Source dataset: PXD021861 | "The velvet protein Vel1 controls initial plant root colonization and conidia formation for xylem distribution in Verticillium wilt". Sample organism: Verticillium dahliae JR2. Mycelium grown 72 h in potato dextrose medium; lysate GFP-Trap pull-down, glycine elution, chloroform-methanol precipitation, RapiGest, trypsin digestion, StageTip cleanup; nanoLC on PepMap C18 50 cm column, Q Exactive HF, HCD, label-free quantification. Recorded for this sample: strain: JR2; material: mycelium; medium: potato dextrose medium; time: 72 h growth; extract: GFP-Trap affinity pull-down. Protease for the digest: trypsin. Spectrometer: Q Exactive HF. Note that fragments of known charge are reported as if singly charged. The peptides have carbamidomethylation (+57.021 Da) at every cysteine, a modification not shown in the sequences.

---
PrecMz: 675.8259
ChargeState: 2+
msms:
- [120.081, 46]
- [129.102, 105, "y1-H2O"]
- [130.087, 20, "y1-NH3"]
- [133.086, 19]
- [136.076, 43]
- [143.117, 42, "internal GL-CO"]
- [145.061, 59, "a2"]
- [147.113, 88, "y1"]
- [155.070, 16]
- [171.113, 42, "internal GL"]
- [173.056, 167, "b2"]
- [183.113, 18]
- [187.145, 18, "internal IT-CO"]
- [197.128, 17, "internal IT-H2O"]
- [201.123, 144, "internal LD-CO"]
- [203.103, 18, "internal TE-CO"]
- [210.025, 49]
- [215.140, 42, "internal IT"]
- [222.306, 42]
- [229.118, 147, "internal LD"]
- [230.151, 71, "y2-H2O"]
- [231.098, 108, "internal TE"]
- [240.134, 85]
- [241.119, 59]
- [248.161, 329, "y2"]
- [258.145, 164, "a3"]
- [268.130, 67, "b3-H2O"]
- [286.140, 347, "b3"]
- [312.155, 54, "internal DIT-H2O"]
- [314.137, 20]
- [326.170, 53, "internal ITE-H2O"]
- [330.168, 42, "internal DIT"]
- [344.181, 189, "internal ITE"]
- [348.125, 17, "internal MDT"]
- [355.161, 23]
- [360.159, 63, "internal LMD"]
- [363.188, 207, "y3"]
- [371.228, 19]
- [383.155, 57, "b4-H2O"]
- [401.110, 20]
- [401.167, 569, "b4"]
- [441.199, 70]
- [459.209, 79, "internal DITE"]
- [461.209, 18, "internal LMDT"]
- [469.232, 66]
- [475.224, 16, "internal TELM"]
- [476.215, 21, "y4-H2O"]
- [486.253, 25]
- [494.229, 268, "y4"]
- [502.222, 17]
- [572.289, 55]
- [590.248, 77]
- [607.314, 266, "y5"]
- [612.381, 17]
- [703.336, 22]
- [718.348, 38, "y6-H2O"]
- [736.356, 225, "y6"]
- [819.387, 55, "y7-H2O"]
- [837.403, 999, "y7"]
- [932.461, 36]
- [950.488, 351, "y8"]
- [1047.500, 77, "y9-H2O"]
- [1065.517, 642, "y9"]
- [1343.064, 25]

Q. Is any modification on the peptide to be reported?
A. No, none.

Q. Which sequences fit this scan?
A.
- DGLDITELMDTK | confident

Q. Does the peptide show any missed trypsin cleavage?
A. No.

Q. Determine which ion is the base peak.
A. m/z 837.403 represents y7, namely the last 7 residues (TELMDTK), charge 1+.